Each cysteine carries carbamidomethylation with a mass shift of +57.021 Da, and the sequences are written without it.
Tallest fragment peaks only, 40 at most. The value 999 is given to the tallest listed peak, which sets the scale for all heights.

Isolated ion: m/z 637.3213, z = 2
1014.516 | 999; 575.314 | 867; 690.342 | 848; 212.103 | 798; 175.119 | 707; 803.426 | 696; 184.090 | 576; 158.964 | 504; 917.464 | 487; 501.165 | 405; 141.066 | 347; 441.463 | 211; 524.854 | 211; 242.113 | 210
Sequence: GTTPNLDSEIAR, 0.99
Molecular formula: C52H88N16O21; Calculated monoisotopic mass: 1272.6310 Da; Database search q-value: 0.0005; From protein: CEA cell adhesion molecule 4 (Ceacam4, F7FL34); Residues whose order the peaks leave open: G1-T3, S8-A11
Annotated peaks: 1014.516: y9, 575.314: y5, 690.342: y6, 212.103: int. PN, 175.119: y1, 803.426: y7, 917.464: y8, 141.066: b2-H2O, 242.113: b3-H2O

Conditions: Organism: Rattus norvegicus. Conditions of this sample: method: nanoLC-MS/MS, data-dependent acquisition, label-free. Protease for the digest: trypsin.